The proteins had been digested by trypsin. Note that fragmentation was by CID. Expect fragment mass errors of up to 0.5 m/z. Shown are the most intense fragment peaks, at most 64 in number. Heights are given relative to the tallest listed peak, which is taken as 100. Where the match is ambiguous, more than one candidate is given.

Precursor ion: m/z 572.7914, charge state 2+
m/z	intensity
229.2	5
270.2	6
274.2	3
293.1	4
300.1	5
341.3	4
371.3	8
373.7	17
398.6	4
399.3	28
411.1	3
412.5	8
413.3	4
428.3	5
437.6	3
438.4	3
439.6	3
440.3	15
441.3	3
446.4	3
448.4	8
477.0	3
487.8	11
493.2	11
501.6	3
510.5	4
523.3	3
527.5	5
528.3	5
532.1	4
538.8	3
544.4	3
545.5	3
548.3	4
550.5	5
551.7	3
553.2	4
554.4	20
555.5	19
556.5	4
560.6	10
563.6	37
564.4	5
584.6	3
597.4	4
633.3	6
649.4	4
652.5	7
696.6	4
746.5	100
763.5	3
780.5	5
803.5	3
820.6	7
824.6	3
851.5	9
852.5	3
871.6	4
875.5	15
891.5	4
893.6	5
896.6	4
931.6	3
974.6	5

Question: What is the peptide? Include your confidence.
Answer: VAVEPGVTC(+57.02)GR
Estimated probability: 99%

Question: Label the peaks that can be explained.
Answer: 493.2 is y4; 649.4 is y6; 746.5 is y7; 373.7 is y7^2; 875.5 is y8; 487.8 is y9^2; 270.2 is b3; 399.3 is b4; 652.5 is b7; 371.3 is a4; 563.6 is precursor-H2O^2

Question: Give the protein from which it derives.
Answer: Sorbitol dehydrogenase (gutB, Q06004), residues 92 to 102.